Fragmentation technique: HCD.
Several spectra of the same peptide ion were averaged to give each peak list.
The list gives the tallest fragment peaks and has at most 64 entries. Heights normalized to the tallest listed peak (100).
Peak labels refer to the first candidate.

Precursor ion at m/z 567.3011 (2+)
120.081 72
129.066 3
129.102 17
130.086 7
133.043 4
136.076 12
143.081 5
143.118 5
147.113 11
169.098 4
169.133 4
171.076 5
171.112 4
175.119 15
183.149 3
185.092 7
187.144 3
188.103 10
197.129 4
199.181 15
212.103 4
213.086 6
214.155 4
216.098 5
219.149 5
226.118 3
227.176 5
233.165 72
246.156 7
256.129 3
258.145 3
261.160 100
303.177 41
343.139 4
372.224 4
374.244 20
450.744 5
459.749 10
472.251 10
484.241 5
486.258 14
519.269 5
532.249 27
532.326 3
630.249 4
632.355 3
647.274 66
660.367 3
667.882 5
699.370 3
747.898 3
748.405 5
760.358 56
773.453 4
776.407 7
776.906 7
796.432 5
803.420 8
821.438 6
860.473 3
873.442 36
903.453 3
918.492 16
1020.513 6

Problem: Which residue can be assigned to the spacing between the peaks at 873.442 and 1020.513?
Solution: The gap amounts to 147.071; the matching residue is phenylalanine (F) at residue mass 147.068.

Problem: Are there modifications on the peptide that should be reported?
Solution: Yes, the following: deamidation on N5.

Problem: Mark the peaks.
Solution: F immonium 120.081, y1 175.119, internal II-CO 199.181, internal II 227.176, a2 233.165, b2 261.160, y2 303.177, b3 374.244, y5 532.249, y6-NH3 630.249, y6 647.274, b7-NH3 699.370, y7 760.358, y8 873.442, y9 1020.513

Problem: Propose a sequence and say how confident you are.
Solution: IFIIN(+0.98)GGDQR (confidence 0.99)

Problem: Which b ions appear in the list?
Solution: b2 and b3.